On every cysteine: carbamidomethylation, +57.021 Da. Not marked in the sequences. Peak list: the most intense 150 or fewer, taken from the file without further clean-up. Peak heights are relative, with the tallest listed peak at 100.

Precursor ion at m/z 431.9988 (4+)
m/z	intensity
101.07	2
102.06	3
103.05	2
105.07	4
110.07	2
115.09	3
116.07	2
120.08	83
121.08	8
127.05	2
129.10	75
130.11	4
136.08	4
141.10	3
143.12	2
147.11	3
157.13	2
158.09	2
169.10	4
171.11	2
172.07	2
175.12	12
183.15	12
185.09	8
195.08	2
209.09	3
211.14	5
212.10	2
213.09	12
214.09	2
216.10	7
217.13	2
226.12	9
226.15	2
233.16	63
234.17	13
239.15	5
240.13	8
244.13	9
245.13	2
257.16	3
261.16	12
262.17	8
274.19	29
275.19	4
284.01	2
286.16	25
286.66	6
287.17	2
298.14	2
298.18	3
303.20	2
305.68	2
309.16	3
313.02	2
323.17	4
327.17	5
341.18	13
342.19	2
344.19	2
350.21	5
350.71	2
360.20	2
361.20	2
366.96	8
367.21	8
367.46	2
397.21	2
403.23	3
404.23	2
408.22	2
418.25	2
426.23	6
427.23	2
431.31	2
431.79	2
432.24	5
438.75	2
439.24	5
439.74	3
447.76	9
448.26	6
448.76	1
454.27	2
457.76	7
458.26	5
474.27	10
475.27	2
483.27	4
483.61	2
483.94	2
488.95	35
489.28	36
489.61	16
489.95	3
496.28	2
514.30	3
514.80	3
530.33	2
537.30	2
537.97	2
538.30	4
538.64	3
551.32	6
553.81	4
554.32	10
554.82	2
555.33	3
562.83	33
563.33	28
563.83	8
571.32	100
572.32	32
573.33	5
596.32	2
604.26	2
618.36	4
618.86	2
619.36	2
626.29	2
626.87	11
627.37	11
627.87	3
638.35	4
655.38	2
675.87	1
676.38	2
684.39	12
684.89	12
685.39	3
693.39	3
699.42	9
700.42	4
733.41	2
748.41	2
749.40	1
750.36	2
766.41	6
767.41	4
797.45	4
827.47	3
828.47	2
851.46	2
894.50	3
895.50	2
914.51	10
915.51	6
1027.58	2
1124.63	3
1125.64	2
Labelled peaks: 101.07 = imm(Q) | 102.06 = imm(E) | 120.08 = imm(F) | 121.08 = imm(F)+i | 141.10 = internal-PA-CO | 158.09 = y(1)-NH3 | 169.10 = internal-PA | 175.12 = y(1) | 183.15 = internal-PI-CO | 185.09 = internal-PD-CO | 211.14 = internal-PI | 213.09 = internal-PD | 214.09 = internal-PD+i | 216.10 = internal-SQ | 226.15 = internal-KP | 233.16 = a(2) | 234.17 = a(2)+i | 244.13 = internal-DK | 245.13 = internal-DK+i | 257.16 = y(2)-NH3 | 261.16 = b(2) | 274.19 = y(2) | 275.19 = y(2)+i | 286.16 = y(5)^2 | 286.66 = y(5)^2+i | 287.17 = y(5)^2+2i | 298.14 = internal-PAE | 298.18 = internal-PIS | 341.18 = b(6)-NH3^2 | 344.19 = internal-SQK | 350.21 = y(6)^2 | 350.71 = y(6)^2+i | 366.96 = y(13)^4 | 367.21 = y(13)^4+i | 367.46 = y(13)^4+2i | 397.21 = internal-PAEV | 403.23 = y(3) | 404.23 = y(3)+i | 418.25 = y(11)^3 | 454.27 = internal-DKPI | 457.76 = y(8)^2 | 458.26 = y(8)^2+i | 474.27 = y(4) | 475.27 = y(4)+i | 488.95 = y(13)^3 | 489.28 = y(13)^3+i | 489.61 = y(13)^3+2i | 489.95 = y(13)^3+3i | 514.30 = y(9)^2 | 514.80 = y(9)^2+i | 537.97 = y(14)^3 | 538.30 = y(14)^3+i | 538.64 = y(14)^3+2i | 551.32 = internal-PDKPI | 553.81 = y(10)-H2O^2 | 562.83 = y(10)^2 | 563.33 = y(10)^2+i | 563.83 = y(10)^2+2i | 571.32 = y(5) | 572.32 = y(5)+i | 573.33 = y(5)+2i | 618.36 = y(11)-NH3^2 | 626.87 = y(11)^2 | 627.37 = y(11)^2+i | 627.87 = y(11)^2+2i | 638.35 = internal-PDKPIS | 675.87 = y(12)-NH3^2 | 676.38 = y(12)-NH3^2+i | 684.39 = y(12)^2 | 684.89 = y(12)^2+i | 685.39 = y(12)^2+2i | 699.42 = y(6) | 700.42 = y(6)+i | 797.45 = y(14)-H2O^2 | 827.47 = y(7) | 828.47 = y(7)+i | 914.51 = y(8) | 915.51 = y(8)+i | 1124.63 = y(10) | 1125.64 = y(10)+i
Rank 1: IFPDKPISQKPAEVR
ID confidence: 99%
PTMs: none; Elemental formula: C79H129N21O22; Calculated mass: 1723.9621 Da; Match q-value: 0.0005; Species: Burkholderia thailandensis; Order not shown by the fragments: none

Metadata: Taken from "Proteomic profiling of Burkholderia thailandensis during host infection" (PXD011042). The study's record names Homo sapiens and Burkholderia thailandensis. Sample conditions: extract: total lysate (input); fraction: gel band 9. For digestion, trypsin was used. Run on Q Exactive.